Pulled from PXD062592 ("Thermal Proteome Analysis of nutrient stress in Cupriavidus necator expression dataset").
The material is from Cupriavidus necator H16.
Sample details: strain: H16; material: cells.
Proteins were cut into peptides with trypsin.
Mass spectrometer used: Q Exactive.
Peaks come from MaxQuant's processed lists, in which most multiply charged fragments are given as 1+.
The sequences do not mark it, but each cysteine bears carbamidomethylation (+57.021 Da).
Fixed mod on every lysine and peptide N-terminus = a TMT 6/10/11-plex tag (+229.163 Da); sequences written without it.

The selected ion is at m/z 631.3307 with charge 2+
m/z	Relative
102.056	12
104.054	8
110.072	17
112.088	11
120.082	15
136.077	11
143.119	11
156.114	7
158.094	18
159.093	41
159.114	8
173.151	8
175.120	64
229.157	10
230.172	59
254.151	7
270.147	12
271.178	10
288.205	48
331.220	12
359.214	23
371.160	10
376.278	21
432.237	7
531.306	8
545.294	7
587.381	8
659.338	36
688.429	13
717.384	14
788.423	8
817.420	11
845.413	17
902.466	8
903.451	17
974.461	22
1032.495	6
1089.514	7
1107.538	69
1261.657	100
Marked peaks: 175.120 = y1; 288.205 = y2; 903.451 = y6; 359.214 = b1; 545.294 = b2; 659.338 = b3; 845.413 = b4; 974.461 = b5; 158.094 = y1-NH3; 271.178 = y2-NH3; 331.220 = a1; 817.420 = a4; 1261.657 = prec; 102.056 = imm. E; 112.088 = imm. R-NH3; 159.093 = imm. W; 230.172 = tag ion
Peptide: EWNWELR, probability 99%
Error: +1.1 ppm; Bond coverage: 6 of 6; Protein match: Lytic transglycosylase domain-containing protein (H16_A0250, Q0KF19); Protein's organism: Cupriavidus necator; Precursor neutral mass: 1260.647 Da